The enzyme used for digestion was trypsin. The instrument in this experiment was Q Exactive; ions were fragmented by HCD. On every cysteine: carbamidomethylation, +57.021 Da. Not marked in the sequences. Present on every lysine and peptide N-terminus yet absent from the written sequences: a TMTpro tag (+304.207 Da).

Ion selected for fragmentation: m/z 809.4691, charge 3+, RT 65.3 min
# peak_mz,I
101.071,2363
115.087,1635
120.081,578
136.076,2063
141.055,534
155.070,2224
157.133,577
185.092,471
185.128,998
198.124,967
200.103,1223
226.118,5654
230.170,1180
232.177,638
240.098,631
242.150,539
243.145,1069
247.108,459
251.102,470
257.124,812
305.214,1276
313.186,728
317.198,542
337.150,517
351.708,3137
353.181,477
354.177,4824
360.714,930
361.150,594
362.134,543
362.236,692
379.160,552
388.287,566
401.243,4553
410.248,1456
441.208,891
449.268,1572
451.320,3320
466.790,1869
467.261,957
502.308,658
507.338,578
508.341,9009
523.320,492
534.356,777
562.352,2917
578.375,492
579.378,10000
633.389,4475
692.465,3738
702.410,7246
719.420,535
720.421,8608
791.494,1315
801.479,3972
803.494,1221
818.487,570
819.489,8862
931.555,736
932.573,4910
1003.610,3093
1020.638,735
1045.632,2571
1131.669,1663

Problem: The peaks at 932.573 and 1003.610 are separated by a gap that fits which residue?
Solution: gap=71.037; residue=alanine (A); residue mass=71.037

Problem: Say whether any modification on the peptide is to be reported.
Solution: None to report.

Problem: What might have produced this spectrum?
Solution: GSLASVLAQYSPQQLAGK, 0.99

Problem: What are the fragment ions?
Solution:
  451.320 y1
  508.341 y2
  579.378 y3
  692.465 y4
  1045.632 y7
  523.320 y7^2
  362.236 b1
  449.268 b2
  562.352 b3
  633.389 b4
  720.421 b5
  819.489 b6
  932.573 b7
  1003.610 b8
  1131.669 b9
  803.494 y5-NH3
  931.555 y6-NH3
  702.410 b5-H2O
  801.479 b6-H2O
  534.356 a3
  791.494 a6
  157.133 internal LA-CO
  185.092 internal SP
  185.128 internal LA
  198.124 internal PQ-CO
  200.103 internal AQ
  226.118 internal PQ
  242.150 internal QL
  251.102 internal YS
  257.124 internal QQ
  313.186 internal LAQ
  354.177 internal PQQ
  361.150 internal QYS-H2O
  379.160 internal QYS
  441.208 internal SPQQ
  467.261 internal PQQL
  101.071 immonium Q
  136.076 immonium Y
  305.214 whole tag

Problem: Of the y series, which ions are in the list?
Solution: y1, y2, y3, y4 and y7.